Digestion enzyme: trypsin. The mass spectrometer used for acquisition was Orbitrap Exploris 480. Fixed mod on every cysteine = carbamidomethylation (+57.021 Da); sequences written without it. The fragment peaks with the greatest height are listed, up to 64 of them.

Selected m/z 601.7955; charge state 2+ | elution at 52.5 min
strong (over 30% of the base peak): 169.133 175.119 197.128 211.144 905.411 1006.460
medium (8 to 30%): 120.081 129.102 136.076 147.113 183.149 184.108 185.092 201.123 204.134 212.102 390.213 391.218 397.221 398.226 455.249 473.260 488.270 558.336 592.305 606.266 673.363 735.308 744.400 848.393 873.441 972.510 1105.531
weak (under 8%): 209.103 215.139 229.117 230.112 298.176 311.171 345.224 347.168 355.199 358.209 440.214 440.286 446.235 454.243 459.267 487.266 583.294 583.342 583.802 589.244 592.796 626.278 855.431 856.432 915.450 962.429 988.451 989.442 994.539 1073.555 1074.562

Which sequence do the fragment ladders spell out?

Precursor m/z 601.7955 at 2+ works out to 1201.576 Da neutral mass.

Start at 19.018 (water plus a proton) and follow the y series from the C-terminus:
y1 175.119: +156.101 = R
y3 347.168: +172.049 = a gap that fits D + G (order open)
y4 446.235: +99.067 = V
y5 606.266: +160.031 = C(+57.02)
y6 735.308: +129.042 = E
y7 848.393: +113.085 = L/I
y8 905.411: +57.018 = G
y9 1006.460: +101.049 = T
y10 1105.531: +99.071 = V
From the last y ion to the intact peptide (MH+): 97.05 = P

b-ion series, N-terminus onward, starting at 1.007 (a proton):
b2 197.128: +196.121 = a gap that fits P + V (order open)
b3 298.176: +101.048 = T
b4 355.199: +57.023 = G

Putting the steps together: PVTGLECV[172.049]R. This is not a full sequence. L = Leu or Ile.

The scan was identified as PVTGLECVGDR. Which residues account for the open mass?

Gap 172.049 -> GD (172.048)
Peptide mass: 1201.576 Da (calculated).

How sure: 0.99
What each peak is: 175.119 is y1; 347.168 is y3; 446.235 is y4; 606.266 is y5; 735.308 is y6; 848.393 is y7; 905.411 is y8; 1006.460 is y9; 1105.531 is y10; 197.128 is b2; 298.176 is b3; 355.199 is b4; 589.244 is y5-NH3; 988.451 is y9-H2O; 989.442 is y9-NH3; 169.133 is a2; 592.796 is prec-H2O^2; 201.123 is internal VT